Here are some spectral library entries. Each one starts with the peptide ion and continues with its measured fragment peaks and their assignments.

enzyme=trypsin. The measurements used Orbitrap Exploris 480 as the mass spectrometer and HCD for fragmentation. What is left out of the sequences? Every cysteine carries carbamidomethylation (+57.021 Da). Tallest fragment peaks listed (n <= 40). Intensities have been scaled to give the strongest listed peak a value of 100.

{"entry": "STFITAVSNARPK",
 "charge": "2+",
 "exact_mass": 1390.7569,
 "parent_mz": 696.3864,
 "ms2": [
  {"mz": 110.071, "intensity": 21.4},
  {"mz": 120.080, "intensity": 82.5, "ann": "imm. F"},
  {"mz": 129.101, "intensity": 75.0, "ann": "y1-18"},
  {"mz": 130.086, "intensity": 10.9, "ann": "y1-17"},
  {"mz": 133.042, "intensity": 8.5},
  {"mz": 136.075, "intensity": 34.5},
  {"mz": 147.112, "intensity": 22.1, "ann": "y1"},
  {"mz": 158.091, "intensity": 24.5, "ann": "NA-28 internal"},
  {"mz": 171.076, "intensity": 10.0, "ann": "b2-18"},
  {"mz": 173.092, "intensity": 8.5, "ann": "TA internal"},
  {"mz": 175.118, "intensity": 26.7},
  {"mz": 186.086, "intensity": 32.7, "ann": "NA internal"},
  {"mz": 187.143, "intensity": 39.1, "ann": "IT-28 internal"},
  {"mz": 189.086, "intensity": 10.6, "ann": "b2"},
  {"mz": 197.127, "intensity": 11.5, "ann": "IT-18 internal"},
  {"mz": 201.122, "intensity": 14.0},
  {"mz": 215.138, "intensity": 32.2, "ann": "IT internal"},
  {"mz": 233.163, "intensity": 12.7},
  {"mz": 244.164, "intensity": 33.1, "ann": "y2"},
  {"mz": 249.158, "intensity": 11.6},
  {"mz": 277.153, "intensity": 9.9},
  {"mz": 299.170, "intensity": 19.6},
  {"mz": 318.143, "intensity": 63.7, "ann": "b3-18"},
  {"mz": 336.153, "intensity": 23.0, "ann": "b3"},
  {"mz": 466.238, "intensity": 8.9},
  {"mz": 672.374, "intensity": 36.0, "ann": "y6"},
  {"mz": 766.340, "intensity": 19.3},
  {"mz": 771.442, "intensity": 32.1, "ann": "y7"},
  {"mz": 834.393, "intensity": 15.8},
  {"mz": 842.478, "intensity": 42.6, "ann": "y8"},
  {"mz": 879.426, "intensity": 21.0},
  {"mz": 926.504, "intensity": 8.9, "ann": "y9-17"},
  {"mz": 943.526, "intensity": 100.0, "ann": "y9"},
  {"mz": 976.487, "intensity": 8.3},
  {"mz": 1008.461, "intensity": 14.0},
  {"mz": 1048.524, "intensity": 12.7},
  {"mz": 1056.613, "intensity": 22.3, "ann": "y10"},
  {"mz": 1095.501, "intensity": 63.5},
  {"mz": 1177.553, "intensity": 12.3},
  {"mz": 1208.582, "intensity": 12.9}
]}
How sure: 99%